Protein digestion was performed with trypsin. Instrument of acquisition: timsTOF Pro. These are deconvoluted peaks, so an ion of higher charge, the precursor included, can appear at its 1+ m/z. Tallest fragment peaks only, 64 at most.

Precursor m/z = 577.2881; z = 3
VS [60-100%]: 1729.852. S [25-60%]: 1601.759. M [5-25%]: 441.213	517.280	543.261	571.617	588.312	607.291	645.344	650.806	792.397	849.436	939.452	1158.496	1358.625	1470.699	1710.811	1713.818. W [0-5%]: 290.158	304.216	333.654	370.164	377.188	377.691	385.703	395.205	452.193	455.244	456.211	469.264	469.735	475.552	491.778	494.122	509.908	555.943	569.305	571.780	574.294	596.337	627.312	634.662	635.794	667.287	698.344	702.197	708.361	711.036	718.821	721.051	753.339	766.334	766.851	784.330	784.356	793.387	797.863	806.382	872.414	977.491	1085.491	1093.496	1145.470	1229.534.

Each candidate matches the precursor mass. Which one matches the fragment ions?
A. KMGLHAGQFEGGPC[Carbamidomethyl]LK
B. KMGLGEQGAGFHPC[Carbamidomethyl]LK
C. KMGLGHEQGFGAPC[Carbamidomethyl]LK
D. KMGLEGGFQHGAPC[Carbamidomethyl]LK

KMGLGHEQGFGAPC[Carbamidomethyl]LK, option C. The counts of b and y ions that match are 6 for A, 6 for B, 15 for C and 9 for D.

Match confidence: 0.99
Peaks accounted for: 517.280 is y4; 588.312 is y5; 645.344 is y6; 792.397 is y7; 849.436 is y8; 977.491 is y9; 650.806 is y12++; 1470.699 is y14; 1601.759 is y15; 377.188 is b7++; 441.213 is b8++; 469.735 is b9++; 543.261 is b10++; 571.780 is b11++; 607.291 is b12++; 698.344 is y13-H2O++; 469.264 is b5-H2O; 571.617 is precursor-NH3+++; 1729.852 is precursor